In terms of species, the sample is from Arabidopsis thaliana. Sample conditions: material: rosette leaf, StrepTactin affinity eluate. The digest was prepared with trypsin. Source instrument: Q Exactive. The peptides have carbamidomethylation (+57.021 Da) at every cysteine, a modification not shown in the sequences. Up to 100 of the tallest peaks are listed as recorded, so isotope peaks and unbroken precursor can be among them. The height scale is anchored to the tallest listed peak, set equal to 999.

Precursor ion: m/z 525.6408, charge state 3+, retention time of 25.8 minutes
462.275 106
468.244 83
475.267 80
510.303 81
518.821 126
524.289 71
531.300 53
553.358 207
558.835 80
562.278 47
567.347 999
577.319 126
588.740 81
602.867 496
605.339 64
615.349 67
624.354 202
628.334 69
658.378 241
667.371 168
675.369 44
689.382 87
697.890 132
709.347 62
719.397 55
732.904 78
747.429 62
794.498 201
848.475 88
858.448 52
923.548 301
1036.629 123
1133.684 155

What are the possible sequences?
{"AGLEAPLEQIHKIR": 0.99}

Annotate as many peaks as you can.
y9^2 567.347, y10^2 602.867, y7 923.548, y11-18^2 658.378, y4 553.358, y6 794.498, y9 1133.684, y8^2 518.821, y8 1036.629, y7^2 462.275, internal PLEQ 468.244, y8-17^2 510.303, y9-17^2 558.835

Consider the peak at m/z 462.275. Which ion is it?
mz=462.275; ion=y7^2; description=the last 7 residues (EQIHKIR), charge 2+

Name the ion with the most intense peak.
The ion at m/z 567.347 is y9^2, corresponding to the last 9 residues (PLEQIHKIR), charge 2+.

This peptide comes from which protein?
Small ribosomal subunit protein uS10y (RPS20B, Q9STY6), residues 11 to 24.